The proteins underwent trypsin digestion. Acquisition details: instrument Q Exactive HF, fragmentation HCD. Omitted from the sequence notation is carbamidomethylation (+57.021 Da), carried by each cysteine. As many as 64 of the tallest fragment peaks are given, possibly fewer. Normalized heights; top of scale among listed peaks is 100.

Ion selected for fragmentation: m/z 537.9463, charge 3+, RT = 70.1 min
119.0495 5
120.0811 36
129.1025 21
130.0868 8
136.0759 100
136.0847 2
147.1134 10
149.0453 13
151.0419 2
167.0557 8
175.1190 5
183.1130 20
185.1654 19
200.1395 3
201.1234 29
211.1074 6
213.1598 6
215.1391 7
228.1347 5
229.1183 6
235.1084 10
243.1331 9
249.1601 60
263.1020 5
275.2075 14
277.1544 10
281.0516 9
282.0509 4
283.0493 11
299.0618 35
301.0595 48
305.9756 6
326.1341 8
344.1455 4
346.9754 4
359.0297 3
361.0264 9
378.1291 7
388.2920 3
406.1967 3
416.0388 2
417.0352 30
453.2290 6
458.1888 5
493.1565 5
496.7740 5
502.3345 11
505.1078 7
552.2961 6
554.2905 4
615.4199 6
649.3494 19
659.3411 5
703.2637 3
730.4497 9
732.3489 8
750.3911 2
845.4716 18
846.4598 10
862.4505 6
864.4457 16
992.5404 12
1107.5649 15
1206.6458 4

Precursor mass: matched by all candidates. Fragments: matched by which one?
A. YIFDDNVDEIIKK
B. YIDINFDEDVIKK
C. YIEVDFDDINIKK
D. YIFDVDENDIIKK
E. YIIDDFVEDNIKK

The answer is C, YIEVDFDDINIKK. Ion matches (b and y): 4 for A, 7 for B, 14 for C, 5 for D and 10 for E.

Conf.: high, 99%
Matched peaks: 136.0759 = immonium Y; 249.1601 = a2; 120.0811 = immonium F; 201.1234 = int EV-CO; 129.1025 = y1-H2O; 845.4716 = y7; 1107.5649 = y9; 275.2075 = y2; 992.5404 = y8; 502.3345 = y4; 235.1084 = int DF-CO; 277.1544 = b2; 147.1134 = y1; 730.4497 = y6; 243.1331 = int IE; 326.1341 = int EVD-H2O; 130.0868 = y1-NH3; 378.1291 = int DFD; 215.1391 = int IE-CO; 211.1074 = int EV-H2O; 229.1183 = int EV; 615.4199 = y5; 496.7740 = y8++; 659.3411 = y11-H2O++; 263.1020 = int DF; 228.1347 = int IN; 493.1565 = int DFDD; 458.1888 = int DDIN; 344.1455 = int EVD; 1206.6458 = y10; 554.2905 = y9++; 388.2920 = y3; 406.1967 = b3; 200.1395 = int IN-CO